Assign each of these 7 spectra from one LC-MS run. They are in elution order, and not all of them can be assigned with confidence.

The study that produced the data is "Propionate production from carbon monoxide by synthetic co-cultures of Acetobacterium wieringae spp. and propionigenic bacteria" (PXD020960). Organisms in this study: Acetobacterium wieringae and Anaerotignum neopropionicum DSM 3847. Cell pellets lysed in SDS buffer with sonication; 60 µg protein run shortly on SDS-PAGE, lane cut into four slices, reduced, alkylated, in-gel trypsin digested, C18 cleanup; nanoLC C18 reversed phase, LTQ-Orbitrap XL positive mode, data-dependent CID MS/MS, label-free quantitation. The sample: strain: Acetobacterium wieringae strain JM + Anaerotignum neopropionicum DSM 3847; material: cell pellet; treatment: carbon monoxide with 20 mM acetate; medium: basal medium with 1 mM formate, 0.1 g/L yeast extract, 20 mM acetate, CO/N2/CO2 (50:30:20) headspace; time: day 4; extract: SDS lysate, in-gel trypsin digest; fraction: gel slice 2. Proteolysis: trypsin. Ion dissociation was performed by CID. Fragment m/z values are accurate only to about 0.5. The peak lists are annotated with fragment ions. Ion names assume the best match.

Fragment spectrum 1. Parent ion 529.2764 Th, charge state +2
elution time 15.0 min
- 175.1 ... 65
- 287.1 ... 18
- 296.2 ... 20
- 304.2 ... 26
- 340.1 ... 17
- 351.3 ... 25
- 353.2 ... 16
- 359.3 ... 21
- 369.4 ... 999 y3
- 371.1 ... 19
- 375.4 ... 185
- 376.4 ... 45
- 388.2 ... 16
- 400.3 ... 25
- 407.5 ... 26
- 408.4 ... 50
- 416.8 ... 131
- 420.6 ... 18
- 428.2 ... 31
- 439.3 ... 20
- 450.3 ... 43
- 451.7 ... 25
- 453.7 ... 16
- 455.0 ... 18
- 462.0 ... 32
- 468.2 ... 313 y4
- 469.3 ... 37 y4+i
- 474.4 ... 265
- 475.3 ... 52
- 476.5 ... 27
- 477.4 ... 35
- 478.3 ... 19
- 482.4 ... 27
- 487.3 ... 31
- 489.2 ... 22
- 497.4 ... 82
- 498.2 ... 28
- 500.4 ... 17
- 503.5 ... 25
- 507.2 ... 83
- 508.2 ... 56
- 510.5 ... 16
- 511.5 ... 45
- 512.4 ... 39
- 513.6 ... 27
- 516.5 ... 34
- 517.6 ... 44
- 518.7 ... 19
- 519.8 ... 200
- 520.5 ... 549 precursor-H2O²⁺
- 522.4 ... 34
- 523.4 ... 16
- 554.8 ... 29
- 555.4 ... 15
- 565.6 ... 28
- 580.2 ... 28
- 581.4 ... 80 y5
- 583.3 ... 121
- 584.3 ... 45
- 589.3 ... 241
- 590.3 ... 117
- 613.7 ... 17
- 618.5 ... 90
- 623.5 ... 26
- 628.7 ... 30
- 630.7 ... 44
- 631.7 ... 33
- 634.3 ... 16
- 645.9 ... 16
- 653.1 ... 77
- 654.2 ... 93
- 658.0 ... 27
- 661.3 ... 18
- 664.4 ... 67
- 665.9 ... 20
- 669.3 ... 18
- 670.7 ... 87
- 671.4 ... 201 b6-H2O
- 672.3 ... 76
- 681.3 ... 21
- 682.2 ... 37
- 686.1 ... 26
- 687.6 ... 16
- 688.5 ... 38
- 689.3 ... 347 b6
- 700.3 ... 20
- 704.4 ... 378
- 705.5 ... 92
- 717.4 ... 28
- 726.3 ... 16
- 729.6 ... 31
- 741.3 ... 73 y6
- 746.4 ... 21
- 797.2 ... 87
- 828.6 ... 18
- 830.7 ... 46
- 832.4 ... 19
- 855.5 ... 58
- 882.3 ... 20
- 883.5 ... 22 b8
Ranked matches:
#1 TTNC(cam)IVPPR, very strong, 99%
Precursor mass error: -0.3 ppm
Protein: Hydroxylamine reductase (hcp_2, A0A136WGP4)
Cleavage: one end was not made by the enzyme

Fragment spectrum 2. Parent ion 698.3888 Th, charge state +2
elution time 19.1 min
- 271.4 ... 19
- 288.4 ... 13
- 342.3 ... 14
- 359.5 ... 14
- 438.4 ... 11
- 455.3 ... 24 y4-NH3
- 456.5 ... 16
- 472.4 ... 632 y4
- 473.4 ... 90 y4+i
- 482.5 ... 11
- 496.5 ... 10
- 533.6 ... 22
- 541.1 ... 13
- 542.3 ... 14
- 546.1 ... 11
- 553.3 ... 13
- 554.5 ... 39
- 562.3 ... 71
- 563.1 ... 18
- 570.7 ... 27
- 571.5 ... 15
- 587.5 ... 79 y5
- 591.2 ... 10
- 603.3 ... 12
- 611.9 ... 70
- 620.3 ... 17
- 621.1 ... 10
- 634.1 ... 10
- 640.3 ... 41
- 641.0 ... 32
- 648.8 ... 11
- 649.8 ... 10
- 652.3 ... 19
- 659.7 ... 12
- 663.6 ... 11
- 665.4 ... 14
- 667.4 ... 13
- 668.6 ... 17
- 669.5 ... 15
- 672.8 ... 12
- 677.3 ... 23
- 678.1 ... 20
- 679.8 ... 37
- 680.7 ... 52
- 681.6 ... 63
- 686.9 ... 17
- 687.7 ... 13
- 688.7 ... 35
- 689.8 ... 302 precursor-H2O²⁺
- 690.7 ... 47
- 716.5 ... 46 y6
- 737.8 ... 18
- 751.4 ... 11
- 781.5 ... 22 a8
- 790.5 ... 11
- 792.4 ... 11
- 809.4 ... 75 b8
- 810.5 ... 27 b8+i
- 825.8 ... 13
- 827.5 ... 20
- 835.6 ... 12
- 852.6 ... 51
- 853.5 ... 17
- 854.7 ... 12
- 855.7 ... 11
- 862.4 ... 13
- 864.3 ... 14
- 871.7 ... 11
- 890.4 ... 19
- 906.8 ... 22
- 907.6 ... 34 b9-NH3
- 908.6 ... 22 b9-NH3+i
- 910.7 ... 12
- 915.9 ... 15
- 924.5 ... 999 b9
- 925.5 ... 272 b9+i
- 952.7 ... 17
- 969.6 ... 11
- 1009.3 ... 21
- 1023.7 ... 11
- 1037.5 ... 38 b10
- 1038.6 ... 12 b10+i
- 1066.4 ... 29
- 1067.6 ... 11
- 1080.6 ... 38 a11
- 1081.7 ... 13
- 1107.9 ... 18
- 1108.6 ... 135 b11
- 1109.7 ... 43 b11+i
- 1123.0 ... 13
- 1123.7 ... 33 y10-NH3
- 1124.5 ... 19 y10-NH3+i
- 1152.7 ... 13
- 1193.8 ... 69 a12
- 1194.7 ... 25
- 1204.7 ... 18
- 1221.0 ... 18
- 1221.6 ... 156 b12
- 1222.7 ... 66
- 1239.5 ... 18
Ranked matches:
#1 VGVGPNREDLAIR, very strong, 99%
Precursor mass error: +0.0 ppm
Protein: Adenylosuccinate synthetase (purA, A0A5D0WUW0)
Cleavage: one end was not made by the enzyme

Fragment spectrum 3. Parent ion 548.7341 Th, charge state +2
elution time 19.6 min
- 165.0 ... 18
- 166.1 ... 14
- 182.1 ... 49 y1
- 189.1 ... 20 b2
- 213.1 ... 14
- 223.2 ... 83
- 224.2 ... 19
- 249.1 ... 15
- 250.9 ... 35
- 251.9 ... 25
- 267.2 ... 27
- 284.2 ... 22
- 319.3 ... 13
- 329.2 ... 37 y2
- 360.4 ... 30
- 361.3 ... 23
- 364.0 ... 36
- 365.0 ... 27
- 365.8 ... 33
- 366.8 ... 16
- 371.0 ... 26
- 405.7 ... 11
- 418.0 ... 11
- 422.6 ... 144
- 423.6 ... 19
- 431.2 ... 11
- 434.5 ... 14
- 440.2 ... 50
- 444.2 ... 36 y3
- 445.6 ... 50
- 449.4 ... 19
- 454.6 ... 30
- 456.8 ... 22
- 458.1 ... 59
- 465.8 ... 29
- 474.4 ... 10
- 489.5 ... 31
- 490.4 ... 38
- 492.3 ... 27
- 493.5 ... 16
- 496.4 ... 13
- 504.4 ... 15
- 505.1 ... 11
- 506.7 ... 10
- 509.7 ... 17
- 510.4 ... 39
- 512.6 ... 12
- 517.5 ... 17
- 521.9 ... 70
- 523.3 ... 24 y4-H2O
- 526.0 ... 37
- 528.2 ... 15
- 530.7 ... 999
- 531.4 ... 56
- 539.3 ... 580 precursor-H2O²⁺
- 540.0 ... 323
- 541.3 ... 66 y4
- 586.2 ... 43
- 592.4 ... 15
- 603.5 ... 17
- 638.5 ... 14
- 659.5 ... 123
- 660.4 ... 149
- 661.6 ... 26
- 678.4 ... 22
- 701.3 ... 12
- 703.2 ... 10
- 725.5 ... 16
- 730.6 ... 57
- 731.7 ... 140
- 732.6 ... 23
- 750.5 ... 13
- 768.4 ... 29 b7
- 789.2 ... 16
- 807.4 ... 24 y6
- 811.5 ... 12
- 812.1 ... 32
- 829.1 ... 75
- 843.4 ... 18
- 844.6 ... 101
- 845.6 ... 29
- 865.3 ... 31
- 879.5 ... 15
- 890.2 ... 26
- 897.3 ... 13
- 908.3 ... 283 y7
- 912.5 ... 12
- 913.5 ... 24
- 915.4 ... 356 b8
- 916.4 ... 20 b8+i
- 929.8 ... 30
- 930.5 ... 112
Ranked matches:
#1 STTEHPDFY, very strong, 99%
Precursor mass error: +2.5 ppm
Cleavage: one end was not made by the enzyme

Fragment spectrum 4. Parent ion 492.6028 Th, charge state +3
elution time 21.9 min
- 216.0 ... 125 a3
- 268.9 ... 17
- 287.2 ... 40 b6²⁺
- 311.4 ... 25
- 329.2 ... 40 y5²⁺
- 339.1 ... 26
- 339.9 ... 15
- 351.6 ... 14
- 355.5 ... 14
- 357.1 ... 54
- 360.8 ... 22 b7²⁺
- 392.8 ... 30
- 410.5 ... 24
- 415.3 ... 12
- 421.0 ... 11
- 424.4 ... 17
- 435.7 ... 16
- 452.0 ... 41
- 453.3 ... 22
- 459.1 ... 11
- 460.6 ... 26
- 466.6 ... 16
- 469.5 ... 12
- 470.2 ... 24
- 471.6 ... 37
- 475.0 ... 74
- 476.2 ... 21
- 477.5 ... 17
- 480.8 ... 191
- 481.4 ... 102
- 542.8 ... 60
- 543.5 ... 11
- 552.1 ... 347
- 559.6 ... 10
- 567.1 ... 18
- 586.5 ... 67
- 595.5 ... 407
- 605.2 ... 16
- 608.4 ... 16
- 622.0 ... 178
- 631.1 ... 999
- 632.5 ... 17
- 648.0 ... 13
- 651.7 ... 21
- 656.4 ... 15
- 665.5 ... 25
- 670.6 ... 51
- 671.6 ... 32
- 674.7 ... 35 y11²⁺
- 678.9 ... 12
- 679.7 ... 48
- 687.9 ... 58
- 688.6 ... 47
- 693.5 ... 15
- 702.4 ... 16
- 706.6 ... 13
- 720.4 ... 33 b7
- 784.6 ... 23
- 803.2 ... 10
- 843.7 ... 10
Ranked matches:
#1 AGDDTIFVLVRNR, weak, 60%

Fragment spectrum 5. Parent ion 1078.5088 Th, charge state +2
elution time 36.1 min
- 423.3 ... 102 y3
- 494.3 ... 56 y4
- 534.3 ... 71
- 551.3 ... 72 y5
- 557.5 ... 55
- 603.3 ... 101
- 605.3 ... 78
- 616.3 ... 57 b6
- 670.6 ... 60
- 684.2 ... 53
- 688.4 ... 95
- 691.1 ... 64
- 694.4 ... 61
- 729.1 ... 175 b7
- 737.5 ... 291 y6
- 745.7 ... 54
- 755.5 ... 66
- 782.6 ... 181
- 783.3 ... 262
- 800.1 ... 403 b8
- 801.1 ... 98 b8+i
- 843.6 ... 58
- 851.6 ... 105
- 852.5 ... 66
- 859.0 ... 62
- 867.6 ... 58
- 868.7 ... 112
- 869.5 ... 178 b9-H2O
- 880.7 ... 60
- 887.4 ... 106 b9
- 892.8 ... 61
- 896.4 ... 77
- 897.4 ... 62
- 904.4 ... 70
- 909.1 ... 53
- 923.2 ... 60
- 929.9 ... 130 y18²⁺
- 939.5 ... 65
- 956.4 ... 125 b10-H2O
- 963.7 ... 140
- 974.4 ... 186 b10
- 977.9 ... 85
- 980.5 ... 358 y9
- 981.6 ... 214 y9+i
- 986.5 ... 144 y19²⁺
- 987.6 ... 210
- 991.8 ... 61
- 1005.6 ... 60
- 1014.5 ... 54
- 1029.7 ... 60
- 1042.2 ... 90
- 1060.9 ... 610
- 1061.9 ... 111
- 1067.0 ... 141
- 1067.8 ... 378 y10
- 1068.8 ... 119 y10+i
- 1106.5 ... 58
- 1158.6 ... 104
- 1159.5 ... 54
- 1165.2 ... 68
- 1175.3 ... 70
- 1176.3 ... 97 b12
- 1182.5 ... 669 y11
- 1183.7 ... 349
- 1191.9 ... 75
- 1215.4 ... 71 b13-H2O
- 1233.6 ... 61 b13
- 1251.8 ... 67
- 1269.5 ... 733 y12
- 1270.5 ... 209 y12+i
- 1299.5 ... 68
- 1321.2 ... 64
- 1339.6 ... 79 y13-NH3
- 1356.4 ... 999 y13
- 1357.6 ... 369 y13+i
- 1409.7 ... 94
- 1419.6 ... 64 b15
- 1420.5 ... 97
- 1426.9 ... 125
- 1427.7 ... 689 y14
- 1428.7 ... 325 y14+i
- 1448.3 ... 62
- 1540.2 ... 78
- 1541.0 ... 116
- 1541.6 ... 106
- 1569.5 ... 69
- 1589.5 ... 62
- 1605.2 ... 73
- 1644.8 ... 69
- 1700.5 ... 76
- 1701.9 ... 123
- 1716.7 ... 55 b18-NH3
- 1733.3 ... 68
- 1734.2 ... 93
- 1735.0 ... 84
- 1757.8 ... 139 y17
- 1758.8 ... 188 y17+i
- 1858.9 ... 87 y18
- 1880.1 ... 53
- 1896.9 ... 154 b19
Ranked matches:
#1 SPLTGC(cam)IASSN(deam)SGGEWGAYLK, very strong, 98%
Precursor mass error: +6.4 ppm

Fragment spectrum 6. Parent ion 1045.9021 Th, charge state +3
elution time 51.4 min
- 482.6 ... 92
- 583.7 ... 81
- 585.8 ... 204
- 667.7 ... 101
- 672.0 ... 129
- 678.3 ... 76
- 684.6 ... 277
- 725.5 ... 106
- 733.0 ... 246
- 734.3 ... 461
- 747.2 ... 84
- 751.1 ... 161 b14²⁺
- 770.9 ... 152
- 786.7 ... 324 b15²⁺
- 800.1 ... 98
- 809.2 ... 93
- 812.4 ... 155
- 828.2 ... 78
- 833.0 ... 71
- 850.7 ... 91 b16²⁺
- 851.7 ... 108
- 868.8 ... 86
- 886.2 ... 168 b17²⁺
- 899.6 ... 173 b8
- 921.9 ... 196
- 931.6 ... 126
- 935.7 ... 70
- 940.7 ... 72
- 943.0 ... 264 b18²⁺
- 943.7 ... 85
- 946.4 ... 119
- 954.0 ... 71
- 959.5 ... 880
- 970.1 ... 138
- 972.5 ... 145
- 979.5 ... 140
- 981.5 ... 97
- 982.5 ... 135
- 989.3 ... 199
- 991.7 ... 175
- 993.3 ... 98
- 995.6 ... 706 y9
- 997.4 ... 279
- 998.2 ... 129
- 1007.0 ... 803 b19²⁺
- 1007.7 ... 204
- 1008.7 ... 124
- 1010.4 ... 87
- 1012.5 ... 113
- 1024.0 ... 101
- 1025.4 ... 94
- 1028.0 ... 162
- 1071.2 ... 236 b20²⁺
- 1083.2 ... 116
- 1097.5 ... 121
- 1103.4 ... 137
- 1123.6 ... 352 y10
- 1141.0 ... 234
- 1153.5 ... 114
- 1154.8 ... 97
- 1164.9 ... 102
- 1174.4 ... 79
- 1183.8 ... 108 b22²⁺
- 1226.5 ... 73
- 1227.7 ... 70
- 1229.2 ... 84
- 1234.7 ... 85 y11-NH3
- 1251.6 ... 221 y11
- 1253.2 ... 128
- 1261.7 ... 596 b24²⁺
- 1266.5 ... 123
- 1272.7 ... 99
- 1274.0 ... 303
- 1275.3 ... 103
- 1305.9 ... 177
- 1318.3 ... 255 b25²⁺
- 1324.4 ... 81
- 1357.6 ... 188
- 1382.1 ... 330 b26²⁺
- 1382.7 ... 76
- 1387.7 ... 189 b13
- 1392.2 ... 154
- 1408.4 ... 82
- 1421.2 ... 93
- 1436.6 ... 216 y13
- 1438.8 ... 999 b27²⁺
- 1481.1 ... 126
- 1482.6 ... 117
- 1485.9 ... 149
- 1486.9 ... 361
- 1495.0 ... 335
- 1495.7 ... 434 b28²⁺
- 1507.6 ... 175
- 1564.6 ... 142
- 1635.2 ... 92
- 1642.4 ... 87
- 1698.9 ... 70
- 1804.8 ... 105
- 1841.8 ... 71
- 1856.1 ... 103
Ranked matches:
#1 TKNNILSQAAQSMLAQANQQPQGVLQLLQ, strong, 90%
Precursor mass error: +10.8 ppm
Cleavage: one end was not made by the enzyme

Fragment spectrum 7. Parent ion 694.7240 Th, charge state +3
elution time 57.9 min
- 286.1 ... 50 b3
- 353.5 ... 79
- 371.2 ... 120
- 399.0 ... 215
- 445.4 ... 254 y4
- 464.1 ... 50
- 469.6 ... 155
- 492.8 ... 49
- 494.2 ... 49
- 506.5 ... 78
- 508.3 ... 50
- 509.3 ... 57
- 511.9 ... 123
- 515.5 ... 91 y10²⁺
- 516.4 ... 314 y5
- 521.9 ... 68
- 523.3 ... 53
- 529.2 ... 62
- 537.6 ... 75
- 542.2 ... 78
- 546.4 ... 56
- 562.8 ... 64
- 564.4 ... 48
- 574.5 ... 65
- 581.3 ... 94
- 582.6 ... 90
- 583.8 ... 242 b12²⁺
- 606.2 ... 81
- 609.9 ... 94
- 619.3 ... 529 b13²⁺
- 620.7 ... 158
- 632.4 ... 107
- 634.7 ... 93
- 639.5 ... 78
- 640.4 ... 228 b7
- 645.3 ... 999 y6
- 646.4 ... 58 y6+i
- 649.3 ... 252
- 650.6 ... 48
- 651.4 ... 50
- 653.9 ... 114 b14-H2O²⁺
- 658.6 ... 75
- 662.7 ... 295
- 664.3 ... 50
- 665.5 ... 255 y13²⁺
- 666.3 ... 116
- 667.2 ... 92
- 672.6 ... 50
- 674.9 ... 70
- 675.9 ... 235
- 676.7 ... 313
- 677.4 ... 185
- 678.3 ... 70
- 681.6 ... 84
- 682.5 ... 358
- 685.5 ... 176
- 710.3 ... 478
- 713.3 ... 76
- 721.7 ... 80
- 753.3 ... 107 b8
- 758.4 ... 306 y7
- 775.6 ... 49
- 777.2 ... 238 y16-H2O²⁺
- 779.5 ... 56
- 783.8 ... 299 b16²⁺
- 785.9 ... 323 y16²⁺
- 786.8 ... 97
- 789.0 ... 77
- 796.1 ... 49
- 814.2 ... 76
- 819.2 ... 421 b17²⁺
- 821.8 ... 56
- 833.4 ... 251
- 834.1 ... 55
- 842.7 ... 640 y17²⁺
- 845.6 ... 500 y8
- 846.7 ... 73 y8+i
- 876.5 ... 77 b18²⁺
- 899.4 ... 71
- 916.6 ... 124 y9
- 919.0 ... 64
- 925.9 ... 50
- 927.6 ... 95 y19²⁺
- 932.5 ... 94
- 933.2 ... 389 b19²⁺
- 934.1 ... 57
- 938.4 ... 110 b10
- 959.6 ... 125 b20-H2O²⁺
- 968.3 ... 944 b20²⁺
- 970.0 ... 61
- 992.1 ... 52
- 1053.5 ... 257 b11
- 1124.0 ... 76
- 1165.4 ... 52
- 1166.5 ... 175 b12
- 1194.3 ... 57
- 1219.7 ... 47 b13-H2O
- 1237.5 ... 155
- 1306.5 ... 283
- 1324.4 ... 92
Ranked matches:
#1 IN(deam)GIIGAINADIASIEANIAK, strong, 95%
Precursor mass error: +6.4 ppm
Protein: Peptidoglycan DD-metalloendopeptidase family protein (FXB42_08485, A0A5D0WNI5)